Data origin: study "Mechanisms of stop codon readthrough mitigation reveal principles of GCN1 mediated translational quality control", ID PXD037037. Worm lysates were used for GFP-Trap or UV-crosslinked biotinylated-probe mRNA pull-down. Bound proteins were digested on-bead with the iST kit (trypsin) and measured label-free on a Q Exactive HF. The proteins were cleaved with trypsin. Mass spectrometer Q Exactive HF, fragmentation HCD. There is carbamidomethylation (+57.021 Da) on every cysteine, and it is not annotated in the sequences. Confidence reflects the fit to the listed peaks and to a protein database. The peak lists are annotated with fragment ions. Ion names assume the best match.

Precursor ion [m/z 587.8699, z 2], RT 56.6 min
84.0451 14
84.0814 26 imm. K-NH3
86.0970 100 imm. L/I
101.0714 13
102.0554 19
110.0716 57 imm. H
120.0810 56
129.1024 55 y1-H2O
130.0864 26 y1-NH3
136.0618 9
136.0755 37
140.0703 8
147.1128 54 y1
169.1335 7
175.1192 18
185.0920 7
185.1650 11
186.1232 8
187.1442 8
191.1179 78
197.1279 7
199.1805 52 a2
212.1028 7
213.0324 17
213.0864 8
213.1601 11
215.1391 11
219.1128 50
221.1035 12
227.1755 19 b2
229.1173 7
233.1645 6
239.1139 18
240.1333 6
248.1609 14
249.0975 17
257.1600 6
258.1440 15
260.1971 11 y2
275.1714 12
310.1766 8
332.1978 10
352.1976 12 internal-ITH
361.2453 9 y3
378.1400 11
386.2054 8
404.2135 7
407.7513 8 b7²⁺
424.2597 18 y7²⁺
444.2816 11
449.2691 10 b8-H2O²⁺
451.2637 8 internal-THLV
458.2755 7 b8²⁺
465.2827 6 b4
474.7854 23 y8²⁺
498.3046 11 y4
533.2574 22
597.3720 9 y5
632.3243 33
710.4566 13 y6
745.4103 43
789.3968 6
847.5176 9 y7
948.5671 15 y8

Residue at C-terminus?
Lysine, i.e. K.

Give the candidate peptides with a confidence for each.
LITHLVHTLK - 0.99

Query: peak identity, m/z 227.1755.
Ion: b2. m/z: 227.1755. Corresponds to the first 2 residues (LI), charge 1+.

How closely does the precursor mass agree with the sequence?
The error is +1.6 ppm relative to the theoretical m/z of 587.8690.

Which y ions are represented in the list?
y1, y2, y3, y4, y5, y6, y7 and y8.

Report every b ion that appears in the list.
b2, b4, b7 and b8.